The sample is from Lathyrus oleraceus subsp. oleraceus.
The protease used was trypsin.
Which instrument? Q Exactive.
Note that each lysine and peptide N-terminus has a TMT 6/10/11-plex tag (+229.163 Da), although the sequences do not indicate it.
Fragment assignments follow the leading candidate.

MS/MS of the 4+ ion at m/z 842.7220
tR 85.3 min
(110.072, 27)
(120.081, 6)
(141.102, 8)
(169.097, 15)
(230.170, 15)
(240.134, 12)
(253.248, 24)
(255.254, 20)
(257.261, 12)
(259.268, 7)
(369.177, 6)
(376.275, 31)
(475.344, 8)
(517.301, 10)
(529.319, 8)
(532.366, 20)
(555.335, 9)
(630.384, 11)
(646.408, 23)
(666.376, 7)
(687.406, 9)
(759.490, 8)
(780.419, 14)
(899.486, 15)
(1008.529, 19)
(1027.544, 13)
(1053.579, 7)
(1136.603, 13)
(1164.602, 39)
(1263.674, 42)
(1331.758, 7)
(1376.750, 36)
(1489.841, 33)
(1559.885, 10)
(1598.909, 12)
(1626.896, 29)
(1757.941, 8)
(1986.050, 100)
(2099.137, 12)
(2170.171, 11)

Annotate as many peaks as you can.
110.072 -> imm(H); 141.102 -> AP-CO internal; 169.097 -> AP internal; 230.170 -> whole tag; 240.134 -> APA internal; 369.177 -> PAAE internal; 376.275 -> y1; 475.344 -> y2; 517.301 -> b3; 532.366 -> y3; 630.384 -> b4; 646.408 -> y4; 687.406 -> b5; 759.490 -> y5; 899.486 -> b7; 1027.544 -> b8; 1136.603 -> a9; 1164.602 -> b9; 1263.674 -> b10; 1376.750 -> b11; 1489.841 -> b12; 1598.909 -> a13; 1626.896 -> b13; 1757.941 -> b14; 1986.050 -> b16; 2099.137 -> b17; 2170.171 -> b18

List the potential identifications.
GVMLGPDQHVILHMLDIAPAAEALNGVK
Match probability: 99%

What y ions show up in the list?
y1, y2, y3, y4 and y5.

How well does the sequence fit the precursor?
We calculate m/z 842.7213, so the error is +0.8 ppm.

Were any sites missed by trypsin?
Missed cleavages: none.

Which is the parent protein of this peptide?
Malate dehydrogenase (KIW84_063608, A0A9D5A7Y5, Pisum sativum), residues 28 to 55.